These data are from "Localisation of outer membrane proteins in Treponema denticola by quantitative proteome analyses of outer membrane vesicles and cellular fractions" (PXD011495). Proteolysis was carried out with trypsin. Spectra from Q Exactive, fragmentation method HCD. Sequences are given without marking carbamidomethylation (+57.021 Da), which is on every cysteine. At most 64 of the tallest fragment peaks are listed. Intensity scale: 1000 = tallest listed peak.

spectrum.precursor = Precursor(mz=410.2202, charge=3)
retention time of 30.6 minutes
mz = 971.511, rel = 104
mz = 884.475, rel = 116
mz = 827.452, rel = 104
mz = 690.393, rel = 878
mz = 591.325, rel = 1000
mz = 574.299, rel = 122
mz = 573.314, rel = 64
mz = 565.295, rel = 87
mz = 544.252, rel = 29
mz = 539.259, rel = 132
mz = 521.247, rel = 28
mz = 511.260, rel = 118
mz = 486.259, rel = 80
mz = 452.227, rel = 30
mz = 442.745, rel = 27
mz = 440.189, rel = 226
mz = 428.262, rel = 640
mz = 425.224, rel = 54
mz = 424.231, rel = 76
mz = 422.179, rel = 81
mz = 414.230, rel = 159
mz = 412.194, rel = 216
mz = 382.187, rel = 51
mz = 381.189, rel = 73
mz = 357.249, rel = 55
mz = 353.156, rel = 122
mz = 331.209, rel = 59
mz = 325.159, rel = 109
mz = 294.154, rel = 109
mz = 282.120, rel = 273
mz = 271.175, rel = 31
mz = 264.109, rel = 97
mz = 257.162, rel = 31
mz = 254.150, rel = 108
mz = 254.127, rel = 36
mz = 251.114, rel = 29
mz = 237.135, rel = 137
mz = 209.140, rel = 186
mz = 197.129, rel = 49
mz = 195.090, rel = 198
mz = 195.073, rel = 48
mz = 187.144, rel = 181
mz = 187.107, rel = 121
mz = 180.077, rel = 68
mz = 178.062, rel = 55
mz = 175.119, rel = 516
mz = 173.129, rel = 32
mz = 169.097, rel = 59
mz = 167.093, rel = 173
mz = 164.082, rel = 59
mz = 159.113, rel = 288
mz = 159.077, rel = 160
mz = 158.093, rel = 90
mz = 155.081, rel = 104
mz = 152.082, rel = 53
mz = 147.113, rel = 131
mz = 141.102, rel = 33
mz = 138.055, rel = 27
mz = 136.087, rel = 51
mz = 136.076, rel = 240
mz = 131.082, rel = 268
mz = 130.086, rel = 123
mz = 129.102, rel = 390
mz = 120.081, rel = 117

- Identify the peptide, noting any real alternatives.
  VSASGHVYPGVR
Confidence: 0.99
Other candidates: none found

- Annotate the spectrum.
  175.119 y1 | 331.209 y3 | 428.262 y4 | 591.325 y5 | 690.393 y6 | 827.452 y7 | 414.230 y7^2 | 884.475 y8 | 442.745 y8^2 | 971.511 y9 | 486.259 y9^2 | 565.295 y11^2 | 187.107 b2 | 539.259 b6 | 158.093 y1-17 | 257.162 y2-17 | 574.299 y5-17 | 169.097 b2-18 | 521.247 b6-18 | 159.113 a2 | 511.260 a6 | 131.082 internal SA-28 | 155.081 internal PG | 159.077 internal SA | 209.140 internal HV-28 | 237.135 internal HV | 254.150 internal PGV | 264.109 internal SGH-18 | 282.120 internal SGH | 294.154 internal GHV | 353.156 internal ASGH | 381.189 internal SGHV | 136.076 imm(Y)

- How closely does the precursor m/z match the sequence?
  Calculated m/z: 410.2193; error: +2.2 ppm.

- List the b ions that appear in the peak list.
  b2 and b6.

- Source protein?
  RNA-binding protein KhpB N-terminal domain-containing protein (TDE_2682, Q73J93), residues 596 to 607.